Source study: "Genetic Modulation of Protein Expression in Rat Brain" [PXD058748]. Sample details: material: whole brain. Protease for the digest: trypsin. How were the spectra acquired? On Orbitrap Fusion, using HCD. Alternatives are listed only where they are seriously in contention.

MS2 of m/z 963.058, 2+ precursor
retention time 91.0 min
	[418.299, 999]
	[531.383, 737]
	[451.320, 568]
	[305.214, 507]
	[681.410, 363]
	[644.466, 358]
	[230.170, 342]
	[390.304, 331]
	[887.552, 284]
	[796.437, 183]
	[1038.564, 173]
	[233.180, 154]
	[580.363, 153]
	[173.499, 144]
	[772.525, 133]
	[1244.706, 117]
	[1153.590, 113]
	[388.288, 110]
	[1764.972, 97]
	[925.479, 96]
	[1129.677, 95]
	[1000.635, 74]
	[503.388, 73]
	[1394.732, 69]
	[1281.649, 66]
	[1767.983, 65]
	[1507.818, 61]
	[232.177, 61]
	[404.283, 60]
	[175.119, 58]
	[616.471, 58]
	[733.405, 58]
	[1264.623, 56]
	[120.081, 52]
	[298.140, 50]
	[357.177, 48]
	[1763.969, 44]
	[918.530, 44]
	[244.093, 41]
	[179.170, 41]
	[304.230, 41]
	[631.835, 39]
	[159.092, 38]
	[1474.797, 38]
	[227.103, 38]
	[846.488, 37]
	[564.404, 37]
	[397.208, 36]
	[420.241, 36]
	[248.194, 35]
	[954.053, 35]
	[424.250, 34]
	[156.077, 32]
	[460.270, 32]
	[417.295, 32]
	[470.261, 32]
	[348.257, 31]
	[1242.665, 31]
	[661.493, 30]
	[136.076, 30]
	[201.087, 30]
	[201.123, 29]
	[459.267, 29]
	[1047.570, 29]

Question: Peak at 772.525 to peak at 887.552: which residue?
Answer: That is a gap of 115.027, so it matches aspartate (D) (residue mass 115.027).

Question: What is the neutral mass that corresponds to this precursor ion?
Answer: Computed: 1924.101 Da. Method: (m/z − 1.00728) × 2.

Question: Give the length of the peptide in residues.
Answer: It contains 11 residues.

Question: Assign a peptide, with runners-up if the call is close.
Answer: (tmtpro)-LLIQDLEDTEK(tmtpro)
ID confidence: very strong

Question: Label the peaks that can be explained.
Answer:
451.320 y1
580.363 y2
681.410 y3
796.437 y4
925.479 y5
1038.564 y6
1153.590 y7
1281.649 y8
1394.732 y9
1507.818 y10
418.299 b1
531.383 b2
644.466 b3
772.525 b4
887.552 b5
1000.635 b6
1129.677 b7
1244.706 b8
1474.797 b10
1264.623 y8-NH3
390.304 a1
503.388 a2
616.471 a3
954.053 precursor-H2O++
244.093 internal QD
357.177 internal IQD
470.261 internal LIQD
305.214 intact tag

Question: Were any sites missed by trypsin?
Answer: No site was missed.

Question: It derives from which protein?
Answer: Spectrin repeat containing nuclear envelope protein 1 (Syne1, A0ABK0LEP2), residues 734 to 744 (not unique: other genes encoding it, 2).

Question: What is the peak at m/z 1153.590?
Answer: m/z 1153.590 is labelled y7, which refers to the last 7 residues (DLEDTEK), charge 1+.

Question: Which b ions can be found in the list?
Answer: b1, b2, b3, b4, b5, b6, b7, b8 and b10.